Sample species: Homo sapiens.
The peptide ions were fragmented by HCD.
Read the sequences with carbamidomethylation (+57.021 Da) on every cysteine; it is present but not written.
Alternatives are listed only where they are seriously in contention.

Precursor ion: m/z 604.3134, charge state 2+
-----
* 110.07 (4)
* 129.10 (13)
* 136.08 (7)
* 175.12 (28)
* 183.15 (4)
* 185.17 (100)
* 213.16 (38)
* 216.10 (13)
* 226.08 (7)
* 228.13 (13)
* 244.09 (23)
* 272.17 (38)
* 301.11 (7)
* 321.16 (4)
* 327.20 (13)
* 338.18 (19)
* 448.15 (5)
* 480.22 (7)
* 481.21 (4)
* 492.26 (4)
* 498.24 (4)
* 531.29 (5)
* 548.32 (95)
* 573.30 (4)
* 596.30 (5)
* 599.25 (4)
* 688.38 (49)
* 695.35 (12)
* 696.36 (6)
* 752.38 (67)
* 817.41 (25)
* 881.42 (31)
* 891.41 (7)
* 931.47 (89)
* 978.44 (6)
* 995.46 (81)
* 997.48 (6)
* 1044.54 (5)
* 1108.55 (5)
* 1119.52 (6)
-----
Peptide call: VLNEGM[Oxidation]PIYR 99%
Modifications: oxidation on M6
Calculated monoisotopic mass: 1206.6067 Da
Error: +4.6 ppm
Protein match: DnaJ homolog subfamily A member 1 (DNAJA1, P31689)
Residues: 303-312
Organism: Homo sapiens
Neutral mass: 1206.612 Da
What each peak is:
* 136.08 = immonium Y
* 175.12 = y1
* 185.17 = a2
* 213.16 = b2
* 216.10 = internal NE-CO
* 226.08 = internal NE-H2O
* 228.13 = internal LN
* 244.09 = internal NE
* 301.11 = internal NEG
* 321.16 = y2-NH3
* 327.20 = b3
* 338.18 = y2
* 448.15 = internal NEGM[Oxidation]
* 498.24 = y8 2+
* 531.29 = y4-NH3
* 548.32 = y4
* 688.38 = y6-CH4SO
* 695.35 = y5
* 752.38 = y6
* 881.42 = y7
* 931.47 = y8-CH4SO
* 978.44 = y8-NH3
* 995.46 = y8
* 1044.54 = y9-CH4SO
* 1108.55 = y9